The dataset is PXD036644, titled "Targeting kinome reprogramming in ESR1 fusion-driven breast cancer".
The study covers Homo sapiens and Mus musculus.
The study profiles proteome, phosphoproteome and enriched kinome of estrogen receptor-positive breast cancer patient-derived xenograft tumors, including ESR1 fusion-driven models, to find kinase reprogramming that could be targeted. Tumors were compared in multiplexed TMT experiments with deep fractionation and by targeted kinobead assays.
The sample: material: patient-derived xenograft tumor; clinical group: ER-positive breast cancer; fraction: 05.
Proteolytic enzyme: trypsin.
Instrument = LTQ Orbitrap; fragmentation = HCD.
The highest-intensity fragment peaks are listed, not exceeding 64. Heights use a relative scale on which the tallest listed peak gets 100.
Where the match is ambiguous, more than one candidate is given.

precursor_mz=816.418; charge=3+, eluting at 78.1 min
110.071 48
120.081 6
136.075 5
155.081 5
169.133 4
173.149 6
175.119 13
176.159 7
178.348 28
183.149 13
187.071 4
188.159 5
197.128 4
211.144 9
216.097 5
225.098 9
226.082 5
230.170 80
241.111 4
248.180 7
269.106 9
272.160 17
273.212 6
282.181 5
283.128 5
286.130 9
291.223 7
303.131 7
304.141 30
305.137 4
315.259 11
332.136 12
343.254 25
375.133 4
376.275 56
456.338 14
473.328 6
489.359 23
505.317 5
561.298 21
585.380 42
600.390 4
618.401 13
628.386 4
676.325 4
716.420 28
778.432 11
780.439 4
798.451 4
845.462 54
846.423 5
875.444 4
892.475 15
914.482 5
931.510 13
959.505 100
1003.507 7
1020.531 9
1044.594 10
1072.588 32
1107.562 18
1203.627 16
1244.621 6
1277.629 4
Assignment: (+229.16)-LLEMENIMHSQNC(+57.02)EIK(+229.16), probability 99%
Mods: a TMT 6/10/11-plex tag on the N-terminus, carbamidomethylation on C13 and a TMT 6/10/11-plex tag on K16
Explained intensity: 70%
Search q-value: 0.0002
From protein: RB1-inducible coiled-coil protein 1 (RB1CC1, Q8TDY2)
Taxon: Homo sapiens
Measured neutral mass: 2446.232 Da
Residues the ladder does not order: none
Marked peaks: 376.275 y1 | 489.359 y2 | 618.401 y3 | 778.432 y4 | 892.475 y5 | 1020.531 y6 | 1107.562 y7 | 1244.621 y8 | 343.254 b1 | 456.338 b2 | 585.380 b3 | 716.420 b4 | 845.462 b5 | 959.505 b6 | 1072.588 b7 | 1203.627 b8 | 600.390 y3-H2O | 875.444 y5-NH3 | 1003.507 y6-NH3 | 315.259 a1 | 931.510 a6 | 1044.594 a7 | 216.097 int. SQ | 225.098 int. HS | 241.111 int. MH-CO | 269.106 int. MH | 375.133 int. MEN | 110.071 Imm-H | 230.170 cleaved tag